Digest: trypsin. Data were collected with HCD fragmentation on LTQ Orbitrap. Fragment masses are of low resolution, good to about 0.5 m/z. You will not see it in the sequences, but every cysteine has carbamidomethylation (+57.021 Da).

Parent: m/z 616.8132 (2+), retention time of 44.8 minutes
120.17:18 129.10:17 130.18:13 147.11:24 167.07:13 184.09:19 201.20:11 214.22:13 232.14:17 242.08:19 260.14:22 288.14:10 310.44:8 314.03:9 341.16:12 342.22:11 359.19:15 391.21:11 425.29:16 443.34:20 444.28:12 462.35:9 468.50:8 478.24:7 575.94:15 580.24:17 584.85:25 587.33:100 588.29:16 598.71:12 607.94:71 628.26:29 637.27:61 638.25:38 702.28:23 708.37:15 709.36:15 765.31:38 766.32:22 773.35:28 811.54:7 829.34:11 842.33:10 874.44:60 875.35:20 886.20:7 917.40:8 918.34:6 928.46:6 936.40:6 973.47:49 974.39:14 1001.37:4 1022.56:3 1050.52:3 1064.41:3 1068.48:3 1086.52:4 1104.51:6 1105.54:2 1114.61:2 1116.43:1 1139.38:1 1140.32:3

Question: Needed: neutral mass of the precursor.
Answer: The expression (m/z − 1.00728) × 2 evaluates to 1231.612 Da.

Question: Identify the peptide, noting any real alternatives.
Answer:
* QMVTADPETIK (99%)

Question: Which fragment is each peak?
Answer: y1-H2O at 129.10 | y1 at 147.11 | a2 at 232.14 | b2-H2O at 242.08 | b2 or y2 at 260.14 | b3-H2O at 341.16 | b3 at 359.19 | y9-H2O++ at 478.24 | y5 at 587.33 | y5 iso1 at 588.29 | prec-H2O++ at 607.94 | b6-H2O at 628.26 | y6 at 702.28 | y7 at 773.35 | y8 at 874.44 | y8 iso1 at 875.35 | y9 at 973.47 | y9 iso1 at 974.39 | b10-H2O at 1068.48 | y10 at 1104.51 | y10 iso1 at 1105.54

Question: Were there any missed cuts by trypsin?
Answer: No missed sites.